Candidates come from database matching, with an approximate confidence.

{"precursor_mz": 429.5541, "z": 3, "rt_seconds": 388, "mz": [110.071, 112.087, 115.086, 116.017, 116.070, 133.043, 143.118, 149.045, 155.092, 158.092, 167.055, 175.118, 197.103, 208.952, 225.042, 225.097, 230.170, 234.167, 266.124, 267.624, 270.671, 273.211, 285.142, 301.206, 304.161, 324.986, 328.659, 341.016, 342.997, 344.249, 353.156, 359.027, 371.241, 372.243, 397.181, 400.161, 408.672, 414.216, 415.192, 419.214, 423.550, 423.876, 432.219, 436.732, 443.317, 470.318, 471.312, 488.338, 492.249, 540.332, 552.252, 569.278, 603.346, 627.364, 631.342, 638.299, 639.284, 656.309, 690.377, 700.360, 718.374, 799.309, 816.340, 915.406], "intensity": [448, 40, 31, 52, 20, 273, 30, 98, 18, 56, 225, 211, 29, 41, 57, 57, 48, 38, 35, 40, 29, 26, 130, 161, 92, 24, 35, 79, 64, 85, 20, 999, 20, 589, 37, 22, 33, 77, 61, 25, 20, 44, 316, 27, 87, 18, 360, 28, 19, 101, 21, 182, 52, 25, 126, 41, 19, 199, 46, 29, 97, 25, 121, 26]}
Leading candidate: [+229.1629]-AAVC[+57.0215]SHQER (confident)
Elemental formula: C49[13C]4H88N17[15N]O17S
Precursor error: +0.4 ppm
Matched intensity: 66%
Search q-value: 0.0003
Residues whose order the peaks leave open: none
Peak assignments: 175.118 y1 | 304.161 y2 | 432.219 y3 | 569.278 y4 | 285.142 y4 2+ | 656.309 y5 | 328.659 y5 2+ | 816.340 y6 | 408.672 y6 2+ | 915.406 y7 | 301.206 b1 | 372.243 b2 | 471.312 b3 | 631.342 b4 | 718.374 b5 | 492.249 b7 2+ | 158.092 y1-NH3 | 415.192 y3-NH3 | 552.252 y4-NH3 | 638.299 y5-H2O | 639.284 y5-NH3 | 799.309 y6-NH3 | 400.161 y6-NH3 2+ | 700.360 b5-H2O | 419.214 b6-H2O 2+ | 273.211 a1 | 344.249 a2 | 443.317 a3 | 603.346 a4 | 690.377 a5 | 423.550 precursor-H2O 3+ | 423.876 precursor-NH3 3+ | 197.103 int SH-CO | 225.097 int SH | 266.124 int HQ | 353.156 int SHQ | 110.071 immonium H | 112.087 immonium R-NH3 | 133.043 immonium C(cam) | 230.170 whole tag

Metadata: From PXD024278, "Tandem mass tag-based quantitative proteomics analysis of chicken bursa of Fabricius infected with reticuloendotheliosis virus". Sample species: Gallus gallus. The proteins had been digested by trypsin. Instrument and fragmentation method: Q Exactive Plus, HCD.